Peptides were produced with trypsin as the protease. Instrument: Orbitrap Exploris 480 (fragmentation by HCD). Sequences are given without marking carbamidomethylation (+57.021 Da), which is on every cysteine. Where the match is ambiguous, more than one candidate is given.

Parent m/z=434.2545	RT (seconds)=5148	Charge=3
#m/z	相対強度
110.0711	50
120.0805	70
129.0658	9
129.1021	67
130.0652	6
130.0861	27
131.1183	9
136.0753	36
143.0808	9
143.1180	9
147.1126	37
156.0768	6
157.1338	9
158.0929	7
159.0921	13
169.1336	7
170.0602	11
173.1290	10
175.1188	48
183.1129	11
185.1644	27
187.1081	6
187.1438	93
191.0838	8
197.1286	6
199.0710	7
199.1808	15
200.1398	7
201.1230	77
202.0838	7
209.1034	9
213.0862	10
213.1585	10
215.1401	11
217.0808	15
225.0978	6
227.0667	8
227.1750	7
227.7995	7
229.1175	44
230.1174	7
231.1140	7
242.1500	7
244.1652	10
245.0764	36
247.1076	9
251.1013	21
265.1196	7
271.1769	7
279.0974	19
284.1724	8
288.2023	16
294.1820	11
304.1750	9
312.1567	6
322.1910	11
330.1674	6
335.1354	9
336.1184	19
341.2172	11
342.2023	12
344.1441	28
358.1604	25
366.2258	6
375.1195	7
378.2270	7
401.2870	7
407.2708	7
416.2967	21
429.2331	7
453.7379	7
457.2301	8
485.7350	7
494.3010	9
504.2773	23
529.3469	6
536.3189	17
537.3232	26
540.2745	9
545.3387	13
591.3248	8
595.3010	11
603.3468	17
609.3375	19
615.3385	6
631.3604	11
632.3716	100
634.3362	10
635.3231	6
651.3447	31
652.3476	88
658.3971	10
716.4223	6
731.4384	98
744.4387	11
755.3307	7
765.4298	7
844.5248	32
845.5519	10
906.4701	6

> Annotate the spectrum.
147.1126 = y1 +K; 416.2967 = y3 +LR; 545.3387 = y4 +E; 632.3716 = y5 +S; 731.4384 = y6 +V; 366.2258 = y6(2+); 844.5248 = y7 +I; 229.1175 = b2 +VE; 344.1441 = b3 +D; 457.2301 = b4 +L; 129.1021 = y1-H2O; 130.0861 = y1-NH3; 200.1398 = y3-NH3(2+); 615.3385 = y5-NH3; 201.1230 = a2; 429.2331 = a4; 312.1567 = int. SEL-H2O; 330.1674 = int. SEL; 342.2023 = int. DLI; 358.1604 = int. EDL

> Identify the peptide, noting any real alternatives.
VEDLIVSELRK
Estimated probability: 99%